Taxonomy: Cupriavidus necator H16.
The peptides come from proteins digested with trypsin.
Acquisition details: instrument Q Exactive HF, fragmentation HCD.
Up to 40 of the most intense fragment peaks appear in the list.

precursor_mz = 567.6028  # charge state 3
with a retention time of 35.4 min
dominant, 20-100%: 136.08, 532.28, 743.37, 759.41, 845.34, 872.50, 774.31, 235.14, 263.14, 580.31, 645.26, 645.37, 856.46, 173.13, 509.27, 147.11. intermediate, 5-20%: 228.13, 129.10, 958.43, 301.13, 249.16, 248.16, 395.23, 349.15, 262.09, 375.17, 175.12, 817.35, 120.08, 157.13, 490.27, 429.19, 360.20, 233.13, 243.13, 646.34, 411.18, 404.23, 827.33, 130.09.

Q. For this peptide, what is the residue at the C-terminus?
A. Lysine, written K.

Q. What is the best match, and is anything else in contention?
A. HYQTDEALYANFTK
Estimated probability: 0.99

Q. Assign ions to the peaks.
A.
136.08: imm Y
743.37: y6
845.34: b7
774.31: b6
580.31: y5
645.26: b5
856.46: y7
509.27: y4
147.11: y1
129.10: y1-H2O
958.43: b8
301.13: b2
248.16: y2
395.23: y3
349.15: internal-YAN
817.35: a7
120.08: imm F
429.19: b3
411.18: b3-H2O
827.33: b7-H2O
130.09: y1-NH3